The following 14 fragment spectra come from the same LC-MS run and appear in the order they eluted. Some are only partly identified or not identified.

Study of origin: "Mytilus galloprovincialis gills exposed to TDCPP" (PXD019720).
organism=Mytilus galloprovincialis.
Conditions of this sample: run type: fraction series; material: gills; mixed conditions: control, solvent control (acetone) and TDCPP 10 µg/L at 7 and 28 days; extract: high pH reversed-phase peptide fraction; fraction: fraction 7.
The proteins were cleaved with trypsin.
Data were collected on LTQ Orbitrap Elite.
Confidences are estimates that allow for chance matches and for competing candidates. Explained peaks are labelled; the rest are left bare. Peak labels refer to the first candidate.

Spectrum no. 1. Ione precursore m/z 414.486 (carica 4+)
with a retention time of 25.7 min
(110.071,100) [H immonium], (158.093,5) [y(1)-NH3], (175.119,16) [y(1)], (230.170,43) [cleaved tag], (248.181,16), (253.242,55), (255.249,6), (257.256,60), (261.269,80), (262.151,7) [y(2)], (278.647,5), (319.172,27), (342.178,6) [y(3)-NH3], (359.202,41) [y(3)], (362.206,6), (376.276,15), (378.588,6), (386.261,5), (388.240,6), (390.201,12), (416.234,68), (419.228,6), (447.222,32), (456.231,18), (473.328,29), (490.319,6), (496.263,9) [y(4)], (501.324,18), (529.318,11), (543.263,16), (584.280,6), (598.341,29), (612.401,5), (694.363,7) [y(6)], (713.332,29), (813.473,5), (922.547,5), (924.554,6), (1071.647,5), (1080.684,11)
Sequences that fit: {"[TMT6plex]-EK[TMT6plex]M[Oxidation]PPTHPSR selected as M+1": "70%", "[TMT6plex]-EK[TMT6plex]MP[Oxidation]PTHPSR selected as M+1": "20%"}

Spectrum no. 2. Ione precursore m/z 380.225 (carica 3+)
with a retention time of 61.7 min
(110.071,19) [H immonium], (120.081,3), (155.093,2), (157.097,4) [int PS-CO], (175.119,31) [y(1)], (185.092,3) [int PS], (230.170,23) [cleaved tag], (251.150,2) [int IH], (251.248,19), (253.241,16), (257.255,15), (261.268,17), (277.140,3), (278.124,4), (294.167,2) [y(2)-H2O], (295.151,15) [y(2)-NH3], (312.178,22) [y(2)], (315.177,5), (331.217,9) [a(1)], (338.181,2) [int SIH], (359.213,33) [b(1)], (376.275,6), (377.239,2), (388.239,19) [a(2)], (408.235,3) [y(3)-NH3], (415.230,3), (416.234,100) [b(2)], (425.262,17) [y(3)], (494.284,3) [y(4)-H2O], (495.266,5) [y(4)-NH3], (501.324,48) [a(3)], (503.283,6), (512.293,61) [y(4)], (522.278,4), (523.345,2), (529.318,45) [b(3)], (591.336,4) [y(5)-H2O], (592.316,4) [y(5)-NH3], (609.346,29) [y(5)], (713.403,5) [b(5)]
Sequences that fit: {"[TMT6plex]-EGLPSIHR selected as M+1": "99%"}

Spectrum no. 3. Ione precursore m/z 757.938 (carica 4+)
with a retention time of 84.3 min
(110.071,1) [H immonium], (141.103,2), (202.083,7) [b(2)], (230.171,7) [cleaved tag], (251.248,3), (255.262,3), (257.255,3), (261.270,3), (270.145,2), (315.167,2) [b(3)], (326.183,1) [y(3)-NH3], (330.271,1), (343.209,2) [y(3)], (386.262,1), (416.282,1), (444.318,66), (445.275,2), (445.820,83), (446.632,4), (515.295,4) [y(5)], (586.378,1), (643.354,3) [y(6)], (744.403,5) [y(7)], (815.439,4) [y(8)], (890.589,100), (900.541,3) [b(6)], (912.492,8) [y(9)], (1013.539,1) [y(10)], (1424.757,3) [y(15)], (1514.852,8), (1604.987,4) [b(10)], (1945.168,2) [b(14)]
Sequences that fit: {"SNILDK[TMT6plex]PIHK[TMT6plex]PTAAATPATQATPAR": "90%"}

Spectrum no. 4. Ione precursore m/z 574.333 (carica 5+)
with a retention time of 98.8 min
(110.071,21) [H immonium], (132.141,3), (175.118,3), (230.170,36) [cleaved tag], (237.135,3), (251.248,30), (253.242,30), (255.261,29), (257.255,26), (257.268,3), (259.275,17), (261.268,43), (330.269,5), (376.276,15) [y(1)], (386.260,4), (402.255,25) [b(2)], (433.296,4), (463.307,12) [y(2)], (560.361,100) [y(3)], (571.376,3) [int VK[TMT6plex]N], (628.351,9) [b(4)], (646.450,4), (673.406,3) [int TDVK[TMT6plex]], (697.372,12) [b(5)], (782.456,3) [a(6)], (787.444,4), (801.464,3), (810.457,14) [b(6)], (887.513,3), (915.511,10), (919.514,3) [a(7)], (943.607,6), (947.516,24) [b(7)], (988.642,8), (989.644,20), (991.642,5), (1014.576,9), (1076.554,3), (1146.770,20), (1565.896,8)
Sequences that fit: {"[TMT6plex]-ATPES[Dehydrated]LHHVQTDVK[TMT6plex]NPLPSK[TMT6plex]": "40%"}

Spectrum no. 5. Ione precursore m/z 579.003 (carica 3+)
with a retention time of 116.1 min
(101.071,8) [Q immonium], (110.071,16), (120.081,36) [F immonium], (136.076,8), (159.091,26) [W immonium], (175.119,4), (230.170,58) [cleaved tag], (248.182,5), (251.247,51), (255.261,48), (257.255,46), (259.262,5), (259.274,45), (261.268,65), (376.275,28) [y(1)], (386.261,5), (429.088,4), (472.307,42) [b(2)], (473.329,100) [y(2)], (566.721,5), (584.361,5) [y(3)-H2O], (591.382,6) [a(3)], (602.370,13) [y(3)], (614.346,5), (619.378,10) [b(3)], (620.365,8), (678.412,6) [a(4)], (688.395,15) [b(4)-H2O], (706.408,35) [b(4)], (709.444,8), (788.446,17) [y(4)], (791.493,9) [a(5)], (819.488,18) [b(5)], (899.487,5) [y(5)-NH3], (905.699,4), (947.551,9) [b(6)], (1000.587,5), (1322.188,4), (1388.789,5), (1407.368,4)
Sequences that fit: {"NK[TMT6plex]FSIQWEPK[TMT6plex]": "99%"}

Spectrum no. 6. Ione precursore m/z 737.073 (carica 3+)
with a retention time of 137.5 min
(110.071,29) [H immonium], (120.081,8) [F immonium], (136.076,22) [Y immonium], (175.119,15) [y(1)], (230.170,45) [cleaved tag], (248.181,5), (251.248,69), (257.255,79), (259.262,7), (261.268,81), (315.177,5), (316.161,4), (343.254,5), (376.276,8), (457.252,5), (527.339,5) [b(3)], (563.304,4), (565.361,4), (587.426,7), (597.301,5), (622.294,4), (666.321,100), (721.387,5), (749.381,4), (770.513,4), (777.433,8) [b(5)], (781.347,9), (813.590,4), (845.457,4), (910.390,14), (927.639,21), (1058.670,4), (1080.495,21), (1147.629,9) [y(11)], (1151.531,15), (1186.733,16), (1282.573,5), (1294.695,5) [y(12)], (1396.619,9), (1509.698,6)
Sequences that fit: {"[TMT6plex]-SPIYSHFGETITGVTTIR selected as M+1": "60%"}

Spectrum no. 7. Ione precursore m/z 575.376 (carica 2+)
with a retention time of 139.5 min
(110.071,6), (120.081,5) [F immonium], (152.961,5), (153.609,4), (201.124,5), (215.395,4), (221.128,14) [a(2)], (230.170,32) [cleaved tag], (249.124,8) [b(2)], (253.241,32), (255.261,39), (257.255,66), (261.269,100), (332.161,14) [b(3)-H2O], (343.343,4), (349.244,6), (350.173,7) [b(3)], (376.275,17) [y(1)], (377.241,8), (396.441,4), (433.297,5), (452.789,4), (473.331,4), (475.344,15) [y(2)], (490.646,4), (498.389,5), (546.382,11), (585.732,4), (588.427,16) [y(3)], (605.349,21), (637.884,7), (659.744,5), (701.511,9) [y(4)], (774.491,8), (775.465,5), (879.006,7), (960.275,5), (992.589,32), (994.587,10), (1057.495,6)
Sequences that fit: {"TFTVLLVK[TMT6plex]": "99%"}

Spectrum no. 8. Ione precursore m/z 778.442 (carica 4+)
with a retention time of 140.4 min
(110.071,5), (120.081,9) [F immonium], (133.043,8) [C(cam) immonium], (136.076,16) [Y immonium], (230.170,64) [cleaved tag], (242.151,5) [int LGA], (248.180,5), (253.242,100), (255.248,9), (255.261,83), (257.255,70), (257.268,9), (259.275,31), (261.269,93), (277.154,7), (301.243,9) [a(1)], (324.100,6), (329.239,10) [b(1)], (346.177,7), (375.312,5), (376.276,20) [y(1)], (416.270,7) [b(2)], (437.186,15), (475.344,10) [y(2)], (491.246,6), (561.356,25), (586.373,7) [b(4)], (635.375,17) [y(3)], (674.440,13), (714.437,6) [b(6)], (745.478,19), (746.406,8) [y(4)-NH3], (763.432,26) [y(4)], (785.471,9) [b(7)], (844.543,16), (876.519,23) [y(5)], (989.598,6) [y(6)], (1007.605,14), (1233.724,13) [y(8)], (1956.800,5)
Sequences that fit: {"[TMT6plex]-VSLGAGAYRDDQGK[TMT6plex]PFILQC[Carbamidomethyl]VK[TMT6plex] selected as M+1": "99%"}

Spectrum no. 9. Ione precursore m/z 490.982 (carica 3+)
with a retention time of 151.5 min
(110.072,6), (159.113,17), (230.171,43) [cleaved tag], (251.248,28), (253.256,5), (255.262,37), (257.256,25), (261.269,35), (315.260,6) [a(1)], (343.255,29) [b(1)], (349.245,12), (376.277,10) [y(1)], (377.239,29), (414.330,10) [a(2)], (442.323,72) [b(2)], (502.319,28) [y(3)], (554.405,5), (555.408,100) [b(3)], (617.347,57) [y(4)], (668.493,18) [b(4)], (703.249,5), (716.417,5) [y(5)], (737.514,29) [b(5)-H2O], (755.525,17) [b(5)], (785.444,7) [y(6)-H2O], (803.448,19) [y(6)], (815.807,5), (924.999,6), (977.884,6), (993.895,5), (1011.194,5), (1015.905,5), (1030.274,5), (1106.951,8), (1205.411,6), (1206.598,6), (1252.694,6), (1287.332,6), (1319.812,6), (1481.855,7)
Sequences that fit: {"[TMT6plex]-LVLISVDGS[Dehydrated]K[TMT6plex]": "85%"}

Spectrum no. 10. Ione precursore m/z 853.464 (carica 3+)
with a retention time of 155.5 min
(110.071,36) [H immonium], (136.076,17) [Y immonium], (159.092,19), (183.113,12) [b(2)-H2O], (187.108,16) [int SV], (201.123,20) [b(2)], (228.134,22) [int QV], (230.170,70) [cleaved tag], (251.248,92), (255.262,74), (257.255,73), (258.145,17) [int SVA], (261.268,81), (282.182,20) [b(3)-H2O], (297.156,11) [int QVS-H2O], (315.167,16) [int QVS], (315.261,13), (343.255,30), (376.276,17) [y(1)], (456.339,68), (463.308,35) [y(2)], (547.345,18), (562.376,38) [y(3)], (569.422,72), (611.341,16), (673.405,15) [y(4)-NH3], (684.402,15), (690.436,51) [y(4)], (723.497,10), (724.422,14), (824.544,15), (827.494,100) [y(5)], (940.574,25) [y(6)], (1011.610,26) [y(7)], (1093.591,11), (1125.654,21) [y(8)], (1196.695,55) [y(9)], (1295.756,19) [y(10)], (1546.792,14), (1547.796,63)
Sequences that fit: {"ISVAGVTSGNVDYVANAIHQVSK[TMT6plex]": "99%"}

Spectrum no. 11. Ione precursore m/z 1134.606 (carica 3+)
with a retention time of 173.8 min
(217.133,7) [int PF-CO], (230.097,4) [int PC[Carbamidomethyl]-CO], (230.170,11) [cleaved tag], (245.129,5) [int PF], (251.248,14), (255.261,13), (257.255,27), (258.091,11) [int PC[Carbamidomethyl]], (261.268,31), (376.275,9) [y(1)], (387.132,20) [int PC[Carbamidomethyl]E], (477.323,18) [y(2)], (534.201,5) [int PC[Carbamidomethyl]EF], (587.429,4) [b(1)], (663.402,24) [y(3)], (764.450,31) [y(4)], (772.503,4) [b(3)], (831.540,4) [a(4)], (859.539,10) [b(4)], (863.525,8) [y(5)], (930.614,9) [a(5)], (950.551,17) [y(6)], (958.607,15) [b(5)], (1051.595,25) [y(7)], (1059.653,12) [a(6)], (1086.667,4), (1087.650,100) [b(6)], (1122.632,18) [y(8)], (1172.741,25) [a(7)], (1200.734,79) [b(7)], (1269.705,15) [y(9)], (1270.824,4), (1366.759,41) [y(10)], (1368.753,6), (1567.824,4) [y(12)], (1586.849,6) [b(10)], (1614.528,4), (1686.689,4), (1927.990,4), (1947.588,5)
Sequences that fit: {"[TMT6plex]-K[TMT6plex]GQSVEIPC[Carbamidomethyl]EFTSNPFATSVTWTK[TMT6plex]": "75%"}

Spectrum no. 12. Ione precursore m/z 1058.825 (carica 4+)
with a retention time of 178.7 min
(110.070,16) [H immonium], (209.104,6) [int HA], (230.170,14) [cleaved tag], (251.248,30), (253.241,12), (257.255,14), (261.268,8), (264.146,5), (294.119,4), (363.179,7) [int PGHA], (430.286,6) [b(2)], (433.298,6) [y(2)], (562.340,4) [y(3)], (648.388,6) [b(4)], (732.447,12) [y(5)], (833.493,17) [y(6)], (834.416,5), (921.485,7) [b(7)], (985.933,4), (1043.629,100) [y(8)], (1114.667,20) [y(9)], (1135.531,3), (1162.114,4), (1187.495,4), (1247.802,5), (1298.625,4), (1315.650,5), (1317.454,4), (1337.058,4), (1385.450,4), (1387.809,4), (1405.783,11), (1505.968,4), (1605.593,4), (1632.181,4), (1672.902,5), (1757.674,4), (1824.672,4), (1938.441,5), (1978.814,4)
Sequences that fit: {"[TMT6plex]-TVFATGN[Deamidated]GERPGIANVVVVLTDGNTNPGHAPITGLEGK[TMT6plex]": "90%"}

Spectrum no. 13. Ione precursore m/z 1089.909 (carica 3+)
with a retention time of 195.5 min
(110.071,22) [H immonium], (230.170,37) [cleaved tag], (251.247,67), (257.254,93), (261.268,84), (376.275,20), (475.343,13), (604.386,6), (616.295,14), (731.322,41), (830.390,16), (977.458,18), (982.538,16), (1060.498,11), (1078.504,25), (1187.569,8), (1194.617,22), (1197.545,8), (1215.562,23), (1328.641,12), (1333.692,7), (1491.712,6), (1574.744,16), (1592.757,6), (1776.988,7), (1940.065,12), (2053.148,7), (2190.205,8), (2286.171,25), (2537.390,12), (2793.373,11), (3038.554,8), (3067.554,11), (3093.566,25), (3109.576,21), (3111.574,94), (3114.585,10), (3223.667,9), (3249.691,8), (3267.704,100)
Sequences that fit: {"[TMT6plex]-DHMIYAK[TMT6plex]FNGDAVP[Oxidation]GSPFTIEVIDR selected as M+1": "35%", "[TMT6plex]-DHM[Oxidation]IYAK[TMT6plex]FNGDAVPGSPFTIEVIDR selected as M+1": "20%", "[TMT6plex]-NNGEHIWTFTHLEIDEARGLTLDK[TMT6plex]": "10%"}

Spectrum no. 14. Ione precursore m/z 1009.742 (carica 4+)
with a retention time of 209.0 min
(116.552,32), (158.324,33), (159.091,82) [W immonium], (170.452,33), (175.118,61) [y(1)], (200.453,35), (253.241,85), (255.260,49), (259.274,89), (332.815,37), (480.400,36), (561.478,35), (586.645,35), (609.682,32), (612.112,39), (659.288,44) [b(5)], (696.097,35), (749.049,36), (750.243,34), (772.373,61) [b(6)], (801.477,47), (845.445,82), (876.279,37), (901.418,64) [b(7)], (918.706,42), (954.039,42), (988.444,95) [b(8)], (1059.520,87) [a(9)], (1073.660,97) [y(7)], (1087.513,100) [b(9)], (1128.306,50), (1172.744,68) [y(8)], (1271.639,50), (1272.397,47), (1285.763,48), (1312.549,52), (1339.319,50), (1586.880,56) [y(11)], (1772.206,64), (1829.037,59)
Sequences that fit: {"QMRNEIESVLNSC[Carbamidomethyl]ANEMWQEWNNVNVNLTK[TMT6plex]R": "90%"}